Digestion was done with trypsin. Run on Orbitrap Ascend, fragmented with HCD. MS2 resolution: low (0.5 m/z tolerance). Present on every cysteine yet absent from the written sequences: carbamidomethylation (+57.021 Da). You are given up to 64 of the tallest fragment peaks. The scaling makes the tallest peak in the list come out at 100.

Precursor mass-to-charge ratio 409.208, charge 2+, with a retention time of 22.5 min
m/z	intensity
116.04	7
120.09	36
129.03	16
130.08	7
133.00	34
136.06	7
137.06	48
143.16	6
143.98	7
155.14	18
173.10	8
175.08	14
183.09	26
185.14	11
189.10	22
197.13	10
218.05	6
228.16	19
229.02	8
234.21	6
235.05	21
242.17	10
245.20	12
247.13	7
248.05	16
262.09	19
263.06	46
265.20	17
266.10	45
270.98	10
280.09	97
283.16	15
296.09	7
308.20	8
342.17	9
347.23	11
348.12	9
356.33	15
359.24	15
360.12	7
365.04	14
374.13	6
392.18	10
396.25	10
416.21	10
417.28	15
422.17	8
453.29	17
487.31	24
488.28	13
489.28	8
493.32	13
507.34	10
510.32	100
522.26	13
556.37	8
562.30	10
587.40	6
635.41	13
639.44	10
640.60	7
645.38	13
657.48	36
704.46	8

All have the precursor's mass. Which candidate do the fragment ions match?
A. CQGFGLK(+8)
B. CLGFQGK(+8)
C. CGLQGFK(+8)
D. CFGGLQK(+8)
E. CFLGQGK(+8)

D, namely CFGGLQK(+8).

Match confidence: very high, 99%
Interpreted peaks: y5+ = 510.32, a2+ = 280.09, y1-H2O+ = 137.06, F immonium = 120.09, y6+ = 657.48, a1+ = 133.00, y1+ = 155.14, y4+ = 453.29, y2-H2O+ = 265.20, y2+ = 283.16, b3+ = 365.04, y5-NH3+ = 493.32, b6-H2O+ = 645.38, y3+ = 396.25, b2+ = 308.20, b4+ = 422.17